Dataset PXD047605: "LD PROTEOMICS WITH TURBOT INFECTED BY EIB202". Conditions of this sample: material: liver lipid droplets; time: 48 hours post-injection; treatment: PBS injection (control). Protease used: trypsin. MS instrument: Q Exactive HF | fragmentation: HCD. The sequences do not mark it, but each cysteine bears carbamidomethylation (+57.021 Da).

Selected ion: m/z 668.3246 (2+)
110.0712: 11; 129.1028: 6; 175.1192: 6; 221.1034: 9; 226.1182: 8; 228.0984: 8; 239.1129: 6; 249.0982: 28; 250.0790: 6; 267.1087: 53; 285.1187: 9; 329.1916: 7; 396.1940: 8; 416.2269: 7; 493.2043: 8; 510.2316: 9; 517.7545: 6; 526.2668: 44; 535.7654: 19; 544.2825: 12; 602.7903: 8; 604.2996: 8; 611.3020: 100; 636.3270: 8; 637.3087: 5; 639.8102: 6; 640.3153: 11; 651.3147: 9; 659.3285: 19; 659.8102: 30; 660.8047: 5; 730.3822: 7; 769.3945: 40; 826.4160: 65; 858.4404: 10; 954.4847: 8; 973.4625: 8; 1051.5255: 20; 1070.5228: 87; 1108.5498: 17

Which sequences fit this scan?
GGP[+15.9949]GPQGPQGASGPR
Probability correct: 0.90
Runners-up: nothing close

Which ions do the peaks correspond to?
y1 (175.1192), y3 (329.1916), y4 (416.2269), y6 (544.2825), y8 (769.3945), y9 (826.4160), y10 (954.4847), y11 (1051.5255), y11 2+ (526.2668), y12 (1108.5498), y13 2+ (611.3020), y14 2+ (639.8102), b3 (228.0984), b4 (285.1187), b6 (510.2316), y11-NH3 2+ (517.7545), y13-NH3 2+ (602.7903), b4-H2O (267.1087), b6-NH3 (493.2043), precursor-NH3 2+ (659.8102), internal PQ (226.1182)

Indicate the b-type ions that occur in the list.
b3, b4 and b6.

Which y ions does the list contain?
y1, y3, y4, y6, y8, y9, y10, y11, y12, y13 and y14.

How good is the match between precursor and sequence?
Theory gives m/z 668.3236; the error is then +1.4 ppm.